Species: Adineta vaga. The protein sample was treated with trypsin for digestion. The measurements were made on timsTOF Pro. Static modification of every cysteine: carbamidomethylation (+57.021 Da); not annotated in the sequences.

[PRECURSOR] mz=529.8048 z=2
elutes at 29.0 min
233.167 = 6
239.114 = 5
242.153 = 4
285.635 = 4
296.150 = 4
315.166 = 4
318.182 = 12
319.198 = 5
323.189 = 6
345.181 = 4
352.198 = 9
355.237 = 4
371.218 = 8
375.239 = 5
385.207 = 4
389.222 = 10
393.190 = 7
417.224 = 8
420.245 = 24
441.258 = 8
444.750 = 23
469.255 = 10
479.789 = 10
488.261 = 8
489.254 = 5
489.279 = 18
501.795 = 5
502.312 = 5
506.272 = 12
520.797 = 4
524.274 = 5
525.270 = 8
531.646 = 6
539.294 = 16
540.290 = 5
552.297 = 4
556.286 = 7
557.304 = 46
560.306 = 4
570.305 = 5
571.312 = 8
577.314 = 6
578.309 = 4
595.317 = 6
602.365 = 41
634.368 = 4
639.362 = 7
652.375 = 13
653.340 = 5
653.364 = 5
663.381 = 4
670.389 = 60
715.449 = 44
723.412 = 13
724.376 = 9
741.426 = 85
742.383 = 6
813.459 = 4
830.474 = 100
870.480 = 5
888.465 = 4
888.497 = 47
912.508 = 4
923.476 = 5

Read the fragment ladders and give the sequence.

For the precursor at m/z 529.8048 in charge state 2+, the neutral mass is 1057.595 Da.

y series read C-terminus first; origin at water plus a proton (19.018):
y(n) 319.198: +300.180 = a gap, not read here
y(n) 420.245: +101.047 = T
y(n) 557.304: +137.059 = H
y(n) 670.389: +113.085 = L/I
y(n) 741.426: +71.037 = A
y(n) 888.497: +147.071 = F
Mass difference, last y ion to MH+: 170.11 = a gap, perhaps A + V, or G + L/I

b ladder (N-terminus first), start = proton (1.007):
b(n) 318.182: +317.175 = a gap, not read here
b(n) 389.222: +71.040 = A
b(n) 639.362: +250.140 = a gap, perhaps H + L/I
b(n) 912.508: +273.146 = a gap, not read here
End of the b ladder to MH+ - H2O: 128.08 = K

Between the cleavages of b 912.508 and y 319.198, by the precursor mass: 172.10 = a gap, perhaps A + T

Combined: [gap 170.11]FALHT[gap 172.10]K. These steps give only the mass of each gap. Leu and Ile weigh the same, so both are written L.

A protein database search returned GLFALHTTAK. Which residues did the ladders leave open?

GL weighs 170.106, for the gap of 170.11.
TA weighs 172.085, for the gap of 172.10.
The peptide's calculated mass is 1057.592 Da.

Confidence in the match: confident, 99%
Assignments: internal-HT 239.114, b3 318.182, y3 319.198, internal-LHT 352.198, y7^2 371.218, b4 389.222, y4 420.245, y8^2 444.750, internal-FALH 469.255, precursor-H2O^2 520.797, y5-H2O 539.294, y5 557.304, b6 639.362, y6-H2O 652.375, y6-NH3 653.364, y6 670.389, y7-H2O 723.412, y7 741.426, y8-H2O 870.480, y8 888.497, b9 912.508
Likely interfering peptide: TKDILNSLR [z=2] - y4 489.279, y5 602.365, y6 715.449, y7 830.474